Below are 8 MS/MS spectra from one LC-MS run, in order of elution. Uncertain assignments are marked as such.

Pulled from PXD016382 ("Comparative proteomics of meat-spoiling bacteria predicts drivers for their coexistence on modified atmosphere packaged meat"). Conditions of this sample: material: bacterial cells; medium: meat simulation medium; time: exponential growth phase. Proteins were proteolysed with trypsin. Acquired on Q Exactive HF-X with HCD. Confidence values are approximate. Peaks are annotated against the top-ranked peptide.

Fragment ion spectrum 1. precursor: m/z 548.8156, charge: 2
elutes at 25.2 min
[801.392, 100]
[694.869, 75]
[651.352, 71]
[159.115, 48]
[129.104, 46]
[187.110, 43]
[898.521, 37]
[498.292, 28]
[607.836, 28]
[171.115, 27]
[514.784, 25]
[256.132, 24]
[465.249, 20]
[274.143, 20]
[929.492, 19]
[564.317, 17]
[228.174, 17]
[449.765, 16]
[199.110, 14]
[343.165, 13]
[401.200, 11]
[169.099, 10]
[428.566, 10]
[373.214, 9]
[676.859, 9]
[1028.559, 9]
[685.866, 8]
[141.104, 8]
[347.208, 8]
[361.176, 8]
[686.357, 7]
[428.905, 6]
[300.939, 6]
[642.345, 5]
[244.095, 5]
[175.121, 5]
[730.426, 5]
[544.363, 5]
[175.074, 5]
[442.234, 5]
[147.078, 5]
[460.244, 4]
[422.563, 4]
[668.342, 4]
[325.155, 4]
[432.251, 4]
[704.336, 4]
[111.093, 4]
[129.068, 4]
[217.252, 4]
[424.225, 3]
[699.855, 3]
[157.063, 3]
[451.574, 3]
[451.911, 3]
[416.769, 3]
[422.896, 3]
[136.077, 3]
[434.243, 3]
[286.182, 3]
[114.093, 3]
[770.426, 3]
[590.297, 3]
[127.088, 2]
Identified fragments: 544.363 = y4, 730.426 = y6, 898.521 = y8, 449.765 = y8^2, 498.292 = y9^2, 199.110 = b2, 129.104 = y1-H2O, 171.115 = a2
First choice: TPPAADQLRK
Match probability: 90%
Other candidates: none
Modified residues: none | Cleavages seen: 4 of 9 | Precursor neutral mass: 1095.617 Da

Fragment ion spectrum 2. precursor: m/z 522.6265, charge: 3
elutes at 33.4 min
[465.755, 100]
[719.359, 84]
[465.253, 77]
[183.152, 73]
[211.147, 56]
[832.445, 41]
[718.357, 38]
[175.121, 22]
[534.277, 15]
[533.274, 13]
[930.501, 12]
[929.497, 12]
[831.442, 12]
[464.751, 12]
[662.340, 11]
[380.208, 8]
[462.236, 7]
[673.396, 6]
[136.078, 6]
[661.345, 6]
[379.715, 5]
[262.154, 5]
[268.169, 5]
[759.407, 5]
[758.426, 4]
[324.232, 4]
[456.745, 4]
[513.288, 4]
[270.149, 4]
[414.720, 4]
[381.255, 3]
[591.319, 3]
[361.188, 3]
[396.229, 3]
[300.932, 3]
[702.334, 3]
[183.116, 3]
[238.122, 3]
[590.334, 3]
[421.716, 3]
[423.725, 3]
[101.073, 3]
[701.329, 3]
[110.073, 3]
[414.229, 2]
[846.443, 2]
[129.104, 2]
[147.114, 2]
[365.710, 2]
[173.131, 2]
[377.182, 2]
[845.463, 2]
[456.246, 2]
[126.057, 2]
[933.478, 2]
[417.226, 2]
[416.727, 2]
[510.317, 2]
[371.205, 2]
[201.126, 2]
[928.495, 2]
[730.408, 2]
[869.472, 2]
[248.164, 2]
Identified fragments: 147.114 = y1, 248.164 = y2, 673.396 = y6, 730.408 = b6, 365.710 = b6^2, 129.104 = y1-H2O, 101.073 = imm Q, 110.073 = imm H, 136.078 = imm Y
First choice: LTHHLQYPTNITK
Match probability: 90%
Other candidates: none
Modified residues: none | Cleavages seen: 4 of 12 | Precursor neutral mass: 1564.858 Da

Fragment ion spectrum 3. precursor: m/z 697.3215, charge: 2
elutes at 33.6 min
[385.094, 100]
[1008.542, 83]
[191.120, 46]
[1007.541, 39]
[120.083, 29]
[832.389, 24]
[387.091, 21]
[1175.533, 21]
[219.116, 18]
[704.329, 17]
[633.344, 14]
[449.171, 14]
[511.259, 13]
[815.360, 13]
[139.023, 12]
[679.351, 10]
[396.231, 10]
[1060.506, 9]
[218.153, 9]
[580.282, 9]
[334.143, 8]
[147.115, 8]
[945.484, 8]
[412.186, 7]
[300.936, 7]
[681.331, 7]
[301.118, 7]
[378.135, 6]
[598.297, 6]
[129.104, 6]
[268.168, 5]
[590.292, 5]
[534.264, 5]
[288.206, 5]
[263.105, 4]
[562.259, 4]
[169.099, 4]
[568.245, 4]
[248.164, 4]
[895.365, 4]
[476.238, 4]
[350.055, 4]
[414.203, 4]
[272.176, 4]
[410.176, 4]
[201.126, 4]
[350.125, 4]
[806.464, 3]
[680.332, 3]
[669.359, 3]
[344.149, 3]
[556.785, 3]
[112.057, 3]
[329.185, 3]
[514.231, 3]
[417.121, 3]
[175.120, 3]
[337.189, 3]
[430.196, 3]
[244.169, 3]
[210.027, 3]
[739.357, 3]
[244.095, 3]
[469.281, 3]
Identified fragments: 147.115 = y1, 218.153 = y2, 476.238 = y4, 590.292 = y5, 704.329 = y6, 832.389 = y7, 945.484 = y8, 1060.506 = y9, 1175.533 = y10, 219.116 = b2, 334.143 = b3, 449.171 = b4, 562.259 = b5, 129.104 = y1-H2O, 201.126 = y2-NH3, 329.185 = y3-H2O, 815.360 = y7-NH3, 191.120 = a2, 534.264 = a5, 344.149 = int(DDI), 378.135 = int(FDD), 120.083 = imm F
First choice: AFDDIQNNEEAK
Match probability: 99%
Other candidates: none
Modified residues: none | Cleavages seen: 9 of 11 | Precursor neutral mass: 1392.628 Da

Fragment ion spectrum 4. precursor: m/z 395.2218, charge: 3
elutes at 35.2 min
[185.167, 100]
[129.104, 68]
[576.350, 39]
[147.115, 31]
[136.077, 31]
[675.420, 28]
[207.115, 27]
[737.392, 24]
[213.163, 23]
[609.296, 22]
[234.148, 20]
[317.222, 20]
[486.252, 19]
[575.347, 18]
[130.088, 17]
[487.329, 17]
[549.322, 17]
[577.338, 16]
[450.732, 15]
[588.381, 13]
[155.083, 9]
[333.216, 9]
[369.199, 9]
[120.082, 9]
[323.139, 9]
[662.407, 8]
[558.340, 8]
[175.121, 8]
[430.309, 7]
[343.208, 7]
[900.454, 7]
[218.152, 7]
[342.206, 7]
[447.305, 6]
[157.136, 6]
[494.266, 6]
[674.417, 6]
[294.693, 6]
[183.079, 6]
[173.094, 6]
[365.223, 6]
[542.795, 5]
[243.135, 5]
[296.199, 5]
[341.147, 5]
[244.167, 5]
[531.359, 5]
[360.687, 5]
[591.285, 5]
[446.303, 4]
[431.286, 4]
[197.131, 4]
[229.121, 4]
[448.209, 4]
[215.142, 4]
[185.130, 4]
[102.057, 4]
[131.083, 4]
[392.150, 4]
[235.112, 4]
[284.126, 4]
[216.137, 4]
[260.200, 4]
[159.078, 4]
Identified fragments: 147.115 = y1, 218.152 = y2, 365.223 = y3, 494.266 = y4, 609.296 = y5, 737.392 = y6, 369.199 = y6^2, 900.454 = y7, 450.732 = y7^2, 486.252 = y8^2, 542.795 = y9^2, 213.163 = b2, 129.104 = y1-H2O, 130.088 = y1-NH3, 591.285 = y5-H2O, 360.687 = y6-NH3^2, 558.340 = b5-NH3, 185.167 = a2, 157.136 = int(IA-CO), 185.130 = int(IA), 207.115 = int(AY-CO), 235.112 = int(AY), 392.150 = int(DEF), 102.057 = imm E, 120.082 = imm F, 136.077 = imm Y
First choice: VIAYKDEFAK
Match probability: 99%
Other candidates: none
Modified residues: none | Cleavages seen: 9 of 9 | Precursor neutral mass: 1182.644 Da

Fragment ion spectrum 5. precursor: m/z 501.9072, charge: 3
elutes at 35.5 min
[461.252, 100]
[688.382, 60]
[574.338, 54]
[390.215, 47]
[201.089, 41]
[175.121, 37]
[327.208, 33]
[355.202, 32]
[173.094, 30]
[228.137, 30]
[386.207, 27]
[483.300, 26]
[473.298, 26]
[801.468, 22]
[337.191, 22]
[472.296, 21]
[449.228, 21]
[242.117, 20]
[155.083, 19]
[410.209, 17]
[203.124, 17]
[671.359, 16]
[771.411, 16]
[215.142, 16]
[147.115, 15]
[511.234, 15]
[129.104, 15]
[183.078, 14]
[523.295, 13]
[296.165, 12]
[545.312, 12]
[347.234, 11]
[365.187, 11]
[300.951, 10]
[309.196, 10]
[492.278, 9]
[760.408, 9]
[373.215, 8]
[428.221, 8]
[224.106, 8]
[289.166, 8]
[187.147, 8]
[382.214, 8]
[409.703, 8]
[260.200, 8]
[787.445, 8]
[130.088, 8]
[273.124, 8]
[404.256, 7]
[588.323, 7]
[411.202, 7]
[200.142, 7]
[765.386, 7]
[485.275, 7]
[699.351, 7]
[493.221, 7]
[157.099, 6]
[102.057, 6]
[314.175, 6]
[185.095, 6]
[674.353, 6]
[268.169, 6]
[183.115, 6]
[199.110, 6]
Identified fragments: 147.115 = y1, 765.386 = y7, 511.234 = b5, 129.104 = y1-H2O, 130.088 = y1-NH3, 493.221 = b5-H2O, 102.057 = imm E
First choice: HASNTPMAAEAFEK
Match probability: 60%
Other candidates: none
Precursor neutral mass: 1502.700 Da

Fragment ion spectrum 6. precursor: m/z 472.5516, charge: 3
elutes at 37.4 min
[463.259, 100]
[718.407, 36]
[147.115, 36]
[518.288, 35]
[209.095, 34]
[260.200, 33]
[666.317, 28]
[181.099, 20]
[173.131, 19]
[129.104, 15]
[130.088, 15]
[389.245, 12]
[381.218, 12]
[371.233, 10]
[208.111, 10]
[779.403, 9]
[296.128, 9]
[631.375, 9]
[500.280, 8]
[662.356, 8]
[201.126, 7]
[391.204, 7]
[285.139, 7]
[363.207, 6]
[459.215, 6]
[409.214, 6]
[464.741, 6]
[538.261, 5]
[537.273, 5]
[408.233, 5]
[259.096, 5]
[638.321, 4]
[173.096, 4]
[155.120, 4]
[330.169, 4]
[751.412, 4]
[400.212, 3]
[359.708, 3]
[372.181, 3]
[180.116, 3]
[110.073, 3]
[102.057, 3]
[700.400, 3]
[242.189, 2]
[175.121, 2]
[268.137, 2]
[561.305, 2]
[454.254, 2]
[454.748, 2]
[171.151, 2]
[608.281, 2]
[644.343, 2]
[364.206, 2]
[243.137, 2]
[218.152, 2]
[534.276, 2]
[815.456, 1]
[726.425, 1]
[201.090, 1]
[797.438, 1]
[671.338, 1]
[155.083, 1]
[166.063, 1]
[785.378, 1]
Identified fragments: 175.121 = y1, 534.276 = y4, 671.338 = y5, 785.378 = y6, 608.281 = y10^2, 201.090 = b2, 173.096 = a2, 102.057 = imm E, 110.073 = imm H
First choice: AETDDVNHMLDR
Match probability: 90%
Other candidates: none
Modified residues: none | Cleavages seen: 5 of 11 | Precursor neutral mass: 1414.633 Da
Likely interfering peptide: QPSLEEIK/2 at m/z 472.26, with 147.115 = y1, 260.200 = y2, 389.245 = y3, 518.288 = y4, 631.375 = y5, 718.407 = y6, 815.456 = y7

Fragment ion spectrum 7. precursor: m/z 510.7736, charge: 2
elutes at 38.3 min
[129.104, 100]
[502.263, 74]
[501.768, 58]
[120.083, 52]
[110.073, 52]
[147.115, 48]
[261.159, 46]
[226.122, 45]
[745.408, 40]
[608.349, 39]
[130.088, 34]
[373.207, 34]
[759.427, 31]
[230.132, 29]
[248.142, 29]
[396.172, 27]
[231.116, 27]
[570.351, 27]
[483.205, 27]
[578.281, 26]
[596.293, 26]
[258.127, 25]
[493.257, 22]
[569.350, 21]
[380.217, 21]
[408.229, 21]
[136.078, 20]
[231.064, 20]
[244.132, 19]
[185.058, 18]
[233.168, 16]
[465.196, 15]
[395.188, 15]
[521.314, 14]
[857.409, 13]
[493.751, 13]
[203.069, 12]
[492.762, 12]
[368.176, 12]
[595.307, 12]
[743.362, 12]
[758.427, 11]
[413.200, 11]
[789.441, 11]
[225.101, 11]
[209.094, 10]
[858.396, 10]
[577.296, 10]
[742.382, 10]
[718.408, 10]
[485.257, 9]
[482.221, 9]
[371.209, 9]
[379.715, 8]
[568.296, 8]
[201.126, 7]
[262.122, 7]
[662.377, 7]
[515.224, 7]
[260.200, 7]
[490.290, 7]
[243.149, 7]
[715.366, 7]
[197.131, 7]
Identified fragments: 147.115 = y1, 261.159 = y2, 408.229 = y3, 521.314 = y4, 608.349 = y5, 745.408 = y6, 373.207 = y6^2, 413.200 = b3, 129.104 = y1-H2O, 130.088 = y1-NH3, 243.149 = y2-H2O, 244.132 = y2-NH3, 258.127 = b2-H2O, 395.188 = b3-H2O, 396.172 = b3-NH3, 482.221 = b4-H2O, 483.205 = b4-NH3, 595.307 = b5-H2O, 596.293 = b5-NH3, 742.382 = b6-H2O, 743.362 = b6-NH3, 857.409 = b7-NH3, 248.142 = a2, 501.768 = prec-H2O^2, 502.263 = prec-NH3^2, 201.126 = int(SL), 225.101 = int(HS), 262.122 = int(FN), 485.257 = int(FHSL), 110.073 = imm H, 120.083 = imm F
First choice: QFHSLFNK
Match probability: 99%
Other candidates: none
Modified residues: none | Cleavages seen: 6 of 7 | Precursor neutral mass: 1019.533 Da

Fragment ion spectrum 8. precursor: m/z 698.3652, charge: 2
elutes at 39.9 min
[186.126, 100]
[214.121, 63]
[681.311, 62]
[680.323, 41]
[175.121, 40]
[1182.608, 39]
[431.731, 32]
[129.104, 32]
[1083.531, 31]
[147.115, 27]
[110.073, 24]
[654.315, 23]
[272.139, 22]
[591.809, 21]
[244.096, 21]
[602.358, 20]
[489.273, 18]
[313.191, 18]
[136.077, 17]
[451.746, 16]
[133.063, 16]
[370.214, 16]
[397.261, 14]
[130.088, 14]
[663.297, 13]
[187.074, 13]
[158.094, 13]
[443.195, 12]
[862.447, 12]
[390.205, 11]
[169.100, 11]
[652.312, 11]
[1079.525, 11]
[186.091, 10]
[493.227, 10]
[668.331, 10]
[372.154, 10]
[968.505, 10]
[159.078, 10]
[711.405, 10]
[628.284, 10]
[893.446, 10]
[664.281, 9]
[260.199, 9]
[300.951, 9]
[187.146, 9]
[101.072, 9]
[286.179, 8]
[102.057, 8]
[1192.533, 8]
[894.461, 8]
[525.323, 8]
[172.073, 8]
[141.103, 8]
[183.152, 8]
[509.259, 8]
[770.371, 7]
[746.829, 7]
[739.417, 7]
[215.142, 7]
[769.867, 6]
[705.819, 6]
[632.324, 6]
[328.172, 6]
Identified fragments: 147.115 = y1, 260.199 = y2, 397.261 = y3, 525.323 = y4, 711.405 = y5, 968.505 = y7, 1083.531 = y8, 1182.608 = y9, 591.809 = y9^2, 214.121 = b2, 313.191 = b3, 129.104 = y1-H2O, 130.088 = y1-NH3, 186.126 = a2, 101.072 = imm Q, 102.057 = imm E, 110.073 = imm H
First choice: NVVDEQWQHIK
Match probability: 99%
Other candidates: none
Modified residues: none | Cleavages seen: 8 of 10 | Precursor neutral mass: 1394.716 Da